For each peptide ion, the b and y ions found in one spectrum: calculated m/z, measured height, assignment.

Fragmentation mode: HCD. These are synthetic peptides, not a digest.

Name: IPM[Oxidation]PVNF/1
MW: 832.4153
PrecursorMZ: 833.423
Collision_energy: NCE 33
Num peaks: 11
166.086 2 y1
211.144 10 b2
280.129 37 y2
358.180 22 b3
379.198 3 y3
455.232 4 b4
476.250 100 y4
554.301 12 b5
623.286 10 y5
668.344 6 b6
720.339 22 y6

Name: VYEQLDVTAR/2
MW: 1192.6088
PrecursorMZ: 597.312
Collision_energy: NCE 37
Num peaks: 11
175.119 33 y1
246.156 12 y2
263.139 44 b2
347.204 32 y3
392.182 7 b3
446.272 93 y4
561.299 77 y5
674.383 70 y6
802.442 69 y7
931.484 100 y8
1094.548 23 y9

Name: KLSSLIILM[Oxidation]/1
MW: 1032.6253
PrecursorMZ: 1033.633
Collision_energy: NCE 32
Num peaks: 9
166.053 8 y1
242.186 8 b2
279.137 16 y2
329.218 6 b3
416.250 3 b4
529.334 32 b5
642.419 100 b6
755.503 88 b7
868.587 40 b8

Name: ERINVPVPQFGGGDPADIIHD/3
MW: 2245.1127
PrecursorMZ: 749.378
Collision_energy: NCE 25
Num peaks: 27
134.045 3 y1
271.104 6 y2
355.203 11 b6++
384.188 3 y3
390.698 6 y7++
404.737 2 b7++
453.264 5 b8++
497.272 2 y4
517.293 5 b9++
533.744 3 y11++
590.827 9 b10++
607.278 8 y12++
612.346 23 b5
619.338 5 b11++
719.833 88 y14++
780.389 23 y7
782.399 3 b15++
808.468 100 b7
817.894 5 y16++
895.416 3 y8
952.437 3 y9
1009.458 12 y10
1033.579 14 b9
1066.480 23 y11
1180.647 3 b10
1213.548 16 y12
1438.660 5 y14

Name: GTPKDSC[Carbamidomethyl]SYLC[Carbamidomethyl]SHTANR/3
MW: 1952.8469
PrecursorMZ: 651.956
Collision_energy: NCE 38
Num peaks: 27
159.076 11 b2
175.119 20 y1
289.162 11 y2
299.656 11 y5++
343.172 9 y6++
360.199 25 y3
423.188 13 y7++
461.247 64 y4
479.730 10 y8++
555.250 1 b10++
561.261 9 y9++
598.306 41 y5
604.777 7 y10++
684.793 7 y11++
685.338 72 y6
728.309 12 y12++
785.822 13 y13++
833.346 5 b8
845.368 100 y7
849.870 17 y14++
898.396 5 y15++
958.452 51 y8
996.409 4 b9
1121.516 16 y9
1208.548 20 y10
1368.578 1 y11
1570.637 1 y13

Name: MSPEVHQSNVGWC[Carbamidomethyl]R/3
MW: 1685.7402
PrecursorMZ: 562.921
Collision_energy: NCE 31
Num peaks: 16
175.119 6 y1
219.080 22 b2
335.150 10 y2
521.229 11 y3
572.259 28 y9++
578.250 62 y4
621.793 19 y10++
677.319 16 y5
686.315 10 y11++
734.841 100 y12++
778.357 31 y13++
791.362 10 y6
878.394 27 y7
1006.452 24 y8
1143.511 14 y9
1242.580 3 y10